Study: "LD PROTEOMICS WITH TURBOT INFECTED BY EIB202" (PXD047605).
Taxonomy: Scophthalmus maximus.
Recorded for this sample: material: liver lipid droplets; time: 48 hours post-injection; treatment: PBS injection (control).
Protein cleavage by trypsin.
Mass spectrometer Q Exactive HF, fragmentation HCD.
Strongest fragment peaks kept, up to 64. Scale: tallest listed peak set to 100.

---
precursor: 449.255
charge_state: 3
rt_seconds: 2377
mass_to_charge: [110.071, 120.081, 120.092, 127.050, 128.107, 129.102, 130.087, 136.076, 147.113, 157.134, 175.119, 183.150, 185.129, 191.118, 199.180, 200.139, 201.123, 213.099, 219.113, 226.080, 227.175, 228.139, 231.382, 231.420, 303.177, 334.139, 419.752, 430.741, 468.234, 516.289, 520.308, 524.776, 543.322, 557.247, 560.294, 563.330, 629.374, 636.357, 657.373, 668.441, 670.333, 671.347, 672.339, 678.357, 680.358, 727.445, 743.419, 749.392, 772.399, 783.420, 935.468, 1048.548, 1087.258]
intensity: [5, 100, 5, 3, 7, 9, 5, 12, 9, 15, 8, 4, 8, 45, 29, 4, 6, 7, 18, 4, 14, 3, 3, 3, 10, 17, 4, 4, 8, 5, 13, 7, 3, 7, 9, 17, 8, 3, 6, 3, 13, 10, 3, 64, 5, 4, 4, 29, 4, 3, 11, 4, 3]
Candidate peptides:
1. LLALYDHPLYK (99%)
Mods: none; Formula: C66H100N14O16; Theoretical neutral mass: 1344.7442 Da; Explained intensity: 24%; Cleavages seen: 7 of 10; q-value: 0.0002; Observed mass: 1344.743 Da
Assignments:
* 110.071 = Imm-H
* 129.102 = y1-H2O
* 130.087 = y1-NH3
* 136.076 = Imm-Y
* 147.113 = y1
* 199.180 = a2
* 227.175 = b2
* 468.234 = y7^2
* 520.308 = y4
* 524.776 = y8^2
* 560.294 = y9^2
* 657.373 = y5
* 772.399 = y6
* 935.468 = y7
* 1048.548 = y8